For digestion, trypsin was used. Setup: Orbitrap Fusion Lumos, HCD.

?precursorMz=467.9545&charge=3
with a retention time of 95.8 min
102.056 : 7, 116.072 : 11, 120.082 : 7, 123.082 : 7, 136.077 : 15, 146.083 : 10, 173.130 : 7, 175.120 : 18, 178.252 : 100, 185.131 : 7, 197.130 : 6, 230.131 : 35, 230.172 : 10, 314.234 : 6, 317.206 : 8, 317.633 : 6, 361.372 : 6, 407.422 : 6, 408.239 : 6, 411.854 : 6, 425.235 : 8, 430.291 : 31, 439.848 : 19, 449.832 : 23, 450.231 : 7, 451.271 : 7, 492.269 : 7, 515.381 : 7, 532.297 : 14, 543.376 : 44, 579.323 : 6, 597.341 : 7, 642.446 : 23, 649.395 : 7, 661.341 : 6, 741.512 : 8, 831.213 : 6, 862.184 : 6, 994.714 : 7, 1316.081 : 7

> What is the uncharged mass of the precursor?
M = (m/z − 1.00728) × 3 = 1400.842 Da.

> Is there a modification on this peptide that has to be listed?
The answer is yes: a TMT 6/10/11-plex tag on the N-terminus and oxidation on M8.

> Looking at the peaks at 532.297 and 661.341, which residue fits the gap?
The gap equals 129.044 and corresponds to glutamate (E), which has a residue mass of 129.043.

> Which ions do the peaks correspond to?
175.120	y1 +R
532.297	y4 +PM(ox)L
661.341	y5 +E
317.206	b1 +(tmt)-S
430.291	b2 +L
543.376	b3 +L
642.446	b4 +V
741.512	b5 +V
597.341	y5-CH4SO
515.381	a3
102.056	immonium E
230.172	cleaved tag

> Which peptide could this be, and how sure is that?
(tmt)-SLLVVEPM(ox)LR (0.99)

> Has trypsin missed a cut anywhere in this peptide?
None.

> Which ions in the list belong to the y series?
y1, y4 and y5.